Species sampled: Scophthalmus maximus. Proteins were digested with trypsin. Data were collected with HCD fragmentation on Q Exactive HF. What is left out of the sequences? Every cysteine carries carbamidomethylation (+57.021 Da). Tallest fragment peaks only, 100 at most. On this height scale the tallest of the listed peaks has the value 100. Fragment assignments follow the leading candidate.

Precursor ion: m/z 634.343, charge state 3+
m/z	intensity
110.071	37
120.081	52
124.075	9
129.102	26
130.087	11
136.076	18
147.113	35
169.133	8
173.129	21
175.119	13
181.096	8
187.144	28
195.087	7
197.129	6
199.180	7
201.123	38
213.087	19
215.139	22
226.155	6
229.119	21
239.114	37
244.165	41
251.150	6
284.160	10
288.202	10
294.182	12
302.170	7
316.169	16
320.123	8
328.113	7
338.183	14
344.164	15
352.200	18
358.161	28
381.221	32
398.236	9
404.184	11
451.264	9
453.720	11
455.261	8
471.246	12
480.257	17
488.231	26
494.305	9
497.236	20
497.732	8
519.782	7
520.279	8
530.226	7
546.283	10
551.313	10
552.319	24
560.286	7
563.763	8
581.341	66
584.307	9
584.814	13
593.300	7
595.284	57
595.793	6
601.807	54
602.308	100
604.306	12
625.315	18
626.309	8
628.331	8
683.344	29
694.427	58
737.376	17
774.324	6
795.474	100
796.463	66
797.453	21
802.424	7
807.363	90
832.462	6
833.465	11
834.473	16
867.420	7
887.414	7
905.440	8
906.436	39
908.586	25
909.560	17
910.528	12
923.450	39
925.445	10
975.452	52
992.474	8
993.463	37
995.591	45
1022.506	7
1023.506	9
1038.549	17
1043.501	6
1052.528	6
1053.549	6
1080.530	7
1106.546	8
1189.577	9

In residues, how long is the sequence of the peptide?
The peptide is 17 residues long.

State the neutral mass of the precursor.
Taking the proton mass 1.00728 off the m/z and then multiplying by 3 gives 1900.007 Da.

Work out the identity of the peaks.
immonium H 110.07, y1-H2O 129.10, y1-NH3 130.09, y1 147.11, int. SL-CO 173.13, int. LT-CO 187.14, int. LT-H2O 197.13, int. SL 201.12, int. DP 213.09, int. LT 215.14, y2-H2O 226.16, b2 239.11, y2 244.17, int. HL 251.15, int. SLT-H2O 284.16, int. SLT 302.17, int. DPD 328.11, int. SIH 338.18, b3 352.20, y3 381.22, y7++ 398.24, b7++ 404.18, int. LSIH 451.26, b8++ 453.72, b4 480.26, b9-H2O++ 488.23, y4 494.31, b9++ 497.24, y5 581.34, b5 595.28, b11-NH3++ 595.79, b11++ 604.31, y6 694.43, y7 795.47, b7 807.36, b8 906.44, b9-H2O 975.45, b9 993.46, y9 995.59, b10 1106.55, b11-H2O 1189.58

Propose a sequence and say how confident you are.
* THLQDPDVSLTLSIHPK (0.99)